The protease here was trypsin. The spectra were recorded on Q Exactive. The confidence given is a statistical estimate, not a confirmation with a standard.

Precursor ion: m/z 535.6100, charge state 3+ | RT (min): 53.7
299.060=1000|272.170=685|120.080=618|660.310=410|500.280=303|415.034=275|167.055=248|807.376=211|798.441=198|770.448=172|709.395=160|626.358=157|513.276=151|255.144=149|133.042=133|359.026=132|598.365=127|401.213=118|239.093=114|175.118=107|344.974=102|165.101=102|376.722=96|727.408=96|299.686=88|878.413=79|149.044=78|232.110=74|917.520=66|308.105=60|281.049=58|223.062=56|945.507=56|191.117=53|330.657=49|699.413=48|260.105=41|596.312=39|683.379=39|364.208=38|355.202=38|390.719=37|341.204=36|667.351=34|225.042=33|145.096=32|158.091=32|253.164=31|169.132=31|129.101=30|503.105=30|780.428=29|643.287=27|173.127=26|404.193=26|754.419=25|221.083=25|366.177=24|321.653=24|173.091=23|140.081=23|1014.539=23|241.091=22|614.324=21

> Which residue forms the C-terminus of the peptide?
Residue: arginine (R).

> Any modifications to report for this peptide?
Yes. On the peptide: carbamidomethylation on C10.

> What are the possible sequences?
1. LRDAGLTAFC[Carbamidomethyl]VEPR - 99%

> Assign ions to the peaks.
120.080 Imm-F | 133.042 Imm-C(cam) | 145.096 int. TA-CO | 158.091 y_1-NH3 | 173.091 int. TA | 175.118 y_1 | 232.110 int. C[Carbamidomethyl]V-CO | 253.164 b_2-NH3 | 255.144 y_2-NH3 | 260.105 int. C[Carbamidomethyl]V | 272.170 y_2 | 308.105 int. FC[Carbamidomethyl] | 321.653 y_5-H2O^2 | 330.657 y_5^2 | 355.202 b_7-H2O^2 | 364.208 b_7^2 | 390.719 b_8-H2O^2 | 401.213 y_3 | 404.193 y_6^2 | 500.280 y_4 | 513.276 b_5 | 598.365 a_6 | 626.358 b_6 | 643.287 y_5-NH3 | 660.310 y_5 | 699.413 a_7 | 709.395 b_7-H2O | 727.408 b_7 | 770.448 a_8 | 780.428 b_8-H2O | 798.441 b_8 | 807.376 y_6 | 878.413 y_7 | 917.520 a_9 | 945.507 b_9

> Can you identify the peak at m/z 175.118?
The ion y_1 accounts for m/z 175.118: the last residue (R), charge 1+.

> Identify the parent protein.
Glutathionylspermidine synthase pre-ATP-grasp-like domain-containing protein (NITMOv2_4077, A0A0K2GHR0), residues 221 to 234.

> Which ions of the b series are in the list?
b5, b6, b7, b8 and b9.

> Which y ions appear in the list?
y1, y2, y3, y4, y5, y6 and y7.